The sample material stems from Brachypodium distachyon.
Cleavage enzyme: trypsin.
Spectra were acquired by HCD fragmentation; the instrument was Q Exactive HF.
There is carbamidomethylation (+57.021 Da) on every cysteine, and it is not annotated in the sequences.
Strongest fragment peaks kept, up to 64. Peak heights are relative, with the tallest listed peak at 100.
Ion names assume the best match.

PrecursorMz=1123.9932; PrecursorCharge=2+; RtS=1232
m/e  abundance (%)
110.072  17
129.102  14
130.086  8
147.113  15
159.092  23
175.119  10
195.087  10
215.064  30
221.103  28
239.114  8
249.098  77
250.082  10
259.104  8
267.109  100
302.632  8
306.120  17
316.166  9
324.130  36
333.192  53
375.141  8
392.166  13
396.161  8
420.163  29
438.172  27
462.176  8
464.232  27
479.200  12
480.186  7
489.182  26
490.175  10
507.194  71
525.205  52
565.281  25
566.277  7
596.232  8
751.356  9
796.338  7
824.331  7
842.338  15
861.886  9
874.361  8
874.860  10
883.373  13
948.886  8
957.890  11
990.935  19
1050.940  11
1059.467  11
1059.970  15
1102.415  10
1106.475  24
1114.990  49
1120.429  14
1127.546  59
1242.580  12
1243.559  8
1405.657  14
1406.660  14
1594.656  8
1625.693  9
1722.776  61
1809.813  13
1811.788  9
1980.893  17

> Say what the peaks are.
imm H = 110.072 | y1-H2O = 129.102 | y1-NH3 = 130.086 | y1 = 147.113 | imm W = 159.092 | int(HG) = 195.087 | a2 = 239.114 | b2-H2O = 249.098 | int(GNS) = 259.104 | b2 = 267.109 | b3-H2O = 306.120 | y2-NH3 = 316.166 | b3 = 324.130 | y2 = 333.192 | int(HGNS) = 396.161 | b4-H2O = 420.163 | b4 = 438.172 | y3 = 464.232 | b5-H2O = 507.194 | b5 = 525.205 | y4 = 565.281 | int(PGYYD) = 596.232 | y5 = 751.356 | b8-H2O = 824.331 | b8 = 842.338 | y13++ = 861.886 | b15-H2O++ = 883.373 | b16-H2O++ = 948.886 | b16++ = 957.890 | y16++ = 990.935 | b17++ = 1050.940 | y17++ = 1059.467 | y17++ iso1 = 1059.970 | b10-H2O = 1102.415 | prec-H2O++ = 1114.990 | b10 = 1120.429 | y8 = 1127.546 | y9 = 1242.580 | y10 = 1405.657 | y10 iso1 = 1406.660 | y12 = 1625.693 | y13 = 1722.776 | y14 = 1809.813 | y16 = 1980.893

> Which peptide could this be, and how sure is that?
EHGNSPGYYDGRYWTMWK
Posterior probability: 99%
Also possible: nothing close

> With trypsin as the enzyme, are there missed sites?
Missed after R12; count 1.

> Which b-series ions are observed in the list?
b2, b3, b4, b5, b8, b10, b16 and b17.

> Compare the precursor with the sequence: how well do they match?
The mass error is +3.5 ppm, as the calculated m/z is 1123.9893.

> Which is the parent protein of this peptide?
Ribulose bisphosphate carboxylase small subunit, chloroplastic (LOC100845819, I1I3X4), residues 100 to 117.